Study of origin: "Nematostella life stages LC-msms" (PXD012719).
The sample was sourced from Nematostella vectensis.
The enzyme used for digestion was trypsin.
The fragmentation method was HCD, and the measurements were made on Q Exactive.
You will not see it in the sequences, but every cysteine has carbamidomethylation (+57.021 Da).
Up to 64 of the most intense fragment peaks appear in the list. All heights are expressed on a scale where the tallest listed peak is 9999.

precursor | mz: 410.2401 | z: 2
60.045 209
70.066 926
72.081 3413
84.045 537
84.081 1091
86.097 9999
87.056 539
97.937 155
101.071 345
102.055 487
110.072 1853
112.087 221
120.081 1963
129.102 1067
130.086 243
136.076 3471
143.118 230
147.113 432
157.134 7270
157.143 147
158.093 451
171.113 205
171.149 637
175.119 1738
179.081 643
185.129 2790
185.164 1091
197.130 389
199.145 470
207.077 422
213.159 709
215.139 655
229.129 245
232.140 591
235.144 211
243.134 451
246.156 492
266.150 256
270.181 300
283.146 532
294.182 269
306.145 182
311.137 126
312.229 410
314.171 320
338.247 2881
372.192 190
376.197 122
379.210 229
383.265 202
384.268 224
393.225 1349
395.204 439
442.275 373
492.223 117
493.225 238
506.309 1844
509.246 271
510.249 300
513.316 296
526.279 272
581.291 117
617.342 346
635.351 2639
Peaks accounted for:
ion	m/z
immonium E-H2O	84.045
immonium L/I	86.097
immonium E	102.055
immonium R-NH3	112.087
immonium F	120.081
a(2)	157.134
y(1)-NH3	158.093
y(1)	175.119
b(2)	185.129
LE-CO internal	215.139
y(2)-NH3	229.129
LE internal	243.134
y(2)	246.156
b(3)	314.171
y(3)-NH3	376.197
y(3)	393.225
y(4)	506.309
y(5)-H2O	617.342
y(5)	635.351
Match: ALELFAR (confident)
PTMs: none; Formula: C38H62N10O10; Intensity explained: 55%; Cleavages seen: 5 of 6; Precursor neutral mass: 818.466 Da